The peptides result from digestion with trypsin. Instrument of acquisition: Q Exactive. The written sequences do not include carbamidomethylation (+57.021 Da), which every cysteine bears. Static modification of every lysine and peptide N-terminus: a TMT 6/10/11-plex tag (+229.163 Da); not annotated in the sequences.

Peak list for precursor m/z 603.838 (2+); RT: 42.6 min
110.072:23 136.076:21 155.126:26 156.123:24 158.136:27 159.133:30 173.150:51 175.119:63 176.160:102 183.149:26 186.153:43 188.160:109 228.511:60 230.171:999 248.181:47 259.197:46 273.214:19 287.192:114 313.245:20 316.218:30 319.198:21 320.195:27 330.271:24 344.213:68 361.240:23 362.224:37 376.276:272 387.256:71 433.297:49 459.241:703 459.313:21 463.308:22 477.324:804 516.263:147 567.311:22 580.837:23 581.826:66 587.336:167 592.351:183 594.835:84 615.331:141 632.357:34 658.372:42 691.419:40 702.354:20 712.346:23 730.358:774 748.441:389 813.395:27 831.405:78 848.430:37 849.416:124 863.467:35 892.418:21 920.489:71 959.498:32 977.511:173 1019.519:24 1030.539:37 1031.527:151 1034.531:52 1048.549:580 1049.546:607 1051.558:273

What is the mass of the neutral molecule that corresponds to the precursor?
Result 1205.661 Da; calc: (m/z − 1.00728) × 2.

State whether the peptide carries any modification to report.
No, none to report.

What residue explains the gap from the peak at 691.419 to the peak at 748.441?
The difference is 57.022, which corresponds to glycine (G), residue mass 57.021.

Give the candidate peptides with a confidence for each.
  GGDGVDTK, confident, 99%

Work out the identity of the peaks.
230.17	intact tag
259.20	a1
287.19	b1
316.22	a2
344.21	b2
376.28	y1
459.24	b3
459.31	y2-H2O
477.32	y2
516.26	b4
587.34	a5
592.35	y3
594.84	parent-H2O++
615.33	b5
691.42	y4
712.35	b6-H2O
730.36	b6
748.44	y5
813.40	b7-H2O
831.41	b7
863.47	y6
920.49	y7